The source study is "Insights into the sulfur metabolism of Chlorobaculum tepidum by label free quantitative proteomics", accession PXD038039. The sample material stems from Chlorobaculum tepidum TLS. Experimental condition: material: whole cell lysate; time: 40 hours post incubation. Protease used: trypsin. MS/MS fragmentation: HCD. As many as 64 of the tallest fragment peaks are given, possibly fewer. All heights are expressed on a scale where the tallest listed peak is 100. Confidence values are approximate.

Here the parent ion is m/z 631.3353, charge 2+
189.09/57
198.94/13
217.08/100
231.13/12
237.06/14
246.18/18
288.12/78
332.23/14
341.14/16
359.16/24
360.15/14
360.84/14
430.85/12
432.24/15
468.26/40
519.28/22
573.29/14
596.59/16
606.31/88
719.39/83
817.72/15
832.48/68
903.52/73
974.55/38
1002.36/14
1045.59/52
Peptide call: SEAAALLSSGEVK (99%)
PTMs: none
Calculated mass: 1260.6561 Da
Mass error: -0.1 ppm
Backbone bonds with an ion: 9 of 12
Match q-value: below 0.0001
Source protein: Hydrogenase, iron-sulfur binding protein, putative (CT1248, Q8KD09)
Residues: 9-21
Species: Chlorobaculum tepidum
Measured neutral mass: 1260.656 Da
Order taken from the database: S1-E2, G10-E11, V12-K13
Peak assignments:
246.18: y2
432.24: y4
519.28: y5
606.31: y6
719.39: y7
832.48: y8
903.52: y9
974.55: y10
1045.59: y11
217.08: b2
288.12: b3
359.16: b4
341.14: b4-H2O
189.09: a2